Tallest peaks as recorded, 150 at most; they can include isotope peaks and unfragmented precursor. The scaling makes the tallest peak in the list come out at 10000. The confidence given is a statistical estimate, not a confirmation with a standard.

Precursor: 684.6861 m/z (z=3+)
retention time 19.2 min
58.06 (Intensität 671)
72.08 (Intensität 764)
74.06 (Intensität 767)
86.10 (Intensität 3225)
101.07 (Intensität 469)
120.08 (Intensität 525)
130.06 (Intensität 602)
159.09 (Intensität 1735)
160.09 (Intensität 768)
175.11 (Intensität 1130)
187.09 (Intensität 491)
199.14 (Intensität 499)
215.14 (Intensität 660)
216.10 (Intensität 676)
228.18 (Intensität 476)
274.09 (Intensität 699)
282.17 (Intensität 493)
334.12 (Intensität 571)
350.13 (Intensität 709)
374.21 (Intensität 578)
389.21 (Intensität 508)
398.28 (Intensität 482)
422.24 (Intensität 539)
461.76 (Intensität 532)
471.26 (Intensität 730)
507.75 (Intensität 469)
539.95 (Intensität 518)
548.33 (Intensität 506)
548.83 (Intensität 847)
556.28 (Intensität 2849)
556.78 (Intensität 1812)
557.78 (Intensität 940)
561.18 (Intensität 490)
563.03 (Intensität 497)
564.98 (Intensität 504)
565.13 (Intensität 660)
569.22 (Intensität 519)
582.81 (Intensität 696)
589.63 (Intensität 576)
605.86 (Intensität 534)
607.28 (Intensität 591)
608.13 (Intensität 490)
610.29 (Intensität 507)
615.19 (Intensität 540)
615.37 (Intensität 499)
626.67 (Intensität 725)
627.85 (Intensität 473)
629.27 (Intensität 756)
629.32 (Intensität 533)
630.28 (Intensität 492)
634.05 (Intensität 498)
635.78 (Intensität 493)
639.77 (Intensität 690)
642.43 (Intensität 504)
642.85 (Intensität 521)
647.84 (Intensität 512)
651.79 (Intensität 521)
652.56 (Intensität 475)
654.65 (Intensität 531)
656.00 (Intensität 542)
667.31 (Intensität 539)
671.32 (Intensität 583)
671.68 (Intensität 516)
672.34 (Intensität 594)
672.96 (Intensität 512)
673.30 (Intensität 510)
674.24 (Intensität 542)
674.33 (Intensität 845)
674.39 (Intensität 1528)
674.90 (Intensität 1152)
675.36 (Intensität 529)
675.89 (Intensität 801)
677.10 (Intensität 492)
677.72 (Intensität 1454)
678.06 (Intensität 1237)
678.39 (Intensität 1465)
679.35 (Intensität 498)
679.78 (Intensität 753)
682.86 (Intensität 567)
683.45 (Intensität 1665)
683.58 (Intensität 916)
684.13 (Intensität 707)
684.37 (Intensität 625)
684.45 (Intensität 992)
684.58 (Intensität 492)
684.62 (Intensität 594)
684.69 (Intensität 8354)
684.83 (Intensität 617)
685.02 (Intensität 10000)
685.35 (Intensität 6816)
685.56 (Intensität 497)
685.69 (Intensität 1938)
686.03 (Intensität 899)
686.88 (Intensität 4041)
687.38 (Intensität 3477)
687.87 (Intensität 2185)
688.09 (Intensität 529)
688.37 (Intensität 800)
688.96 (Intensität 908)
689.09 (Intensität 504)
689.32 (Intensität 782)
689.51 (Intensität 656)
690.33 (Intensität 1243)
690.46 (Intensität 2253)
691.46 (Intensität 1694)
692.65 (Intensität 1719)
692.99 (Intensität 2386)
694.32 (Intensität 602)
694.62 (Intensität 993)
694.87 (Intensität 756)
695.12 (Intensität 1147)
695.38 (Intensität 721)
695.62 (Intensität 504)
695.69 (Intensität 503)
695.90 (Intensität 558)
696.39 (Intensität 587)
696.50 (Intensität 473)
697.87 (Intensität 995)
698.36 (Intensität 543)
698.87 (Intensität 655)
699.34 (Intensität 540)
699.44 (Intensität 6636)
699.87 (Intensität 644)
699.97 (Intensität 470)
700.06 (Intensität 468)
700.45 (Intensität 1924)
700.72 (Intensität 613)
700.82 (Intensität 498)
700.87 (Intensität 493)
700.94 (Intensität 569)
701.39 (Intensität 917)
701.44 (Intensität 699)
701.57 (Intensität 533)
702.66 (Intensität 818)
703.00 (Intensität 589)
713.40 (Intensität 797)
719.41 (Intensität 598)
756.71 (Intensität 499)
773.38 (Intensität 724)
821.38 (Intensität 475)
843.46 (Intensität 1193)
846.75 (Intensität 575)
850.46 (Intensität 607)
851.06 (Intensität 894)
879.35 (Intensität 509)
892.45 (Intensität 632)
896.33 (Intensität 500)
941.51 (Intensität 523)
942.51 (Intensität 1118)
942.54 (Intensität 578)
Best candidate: LRNSELIDPSFQWHGPR [60%]
Measured neutral mass: 2051.036 Da
Peak annotations: parent^3+ isotope 685.02 | parent^3+ 684.69 | parent^3+ 2nd isotope 685.35 | immonium L/I 86.10 | y(9)^2+ 556.28 | parent^3+ 3rd isotope 685.69 | y(9)^2+ isotope 556.78 | immonium W 159.09 | b(6) 713.40 | b(8)^2+ 471.26 | immonium F 120.08 | b(8) 941.51 | immonium Q 101.07 | y(8)^2+ 507.75

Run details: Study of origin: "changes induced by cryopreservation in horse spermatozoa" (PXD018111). Taxonomy: Equus caballus. The sample: material: spermatozoa; method: UHPLC-Q-TOF MS/MS, positive mode. The protein sample was treated with trypsin for digestion. Method used for fragmentation: CID.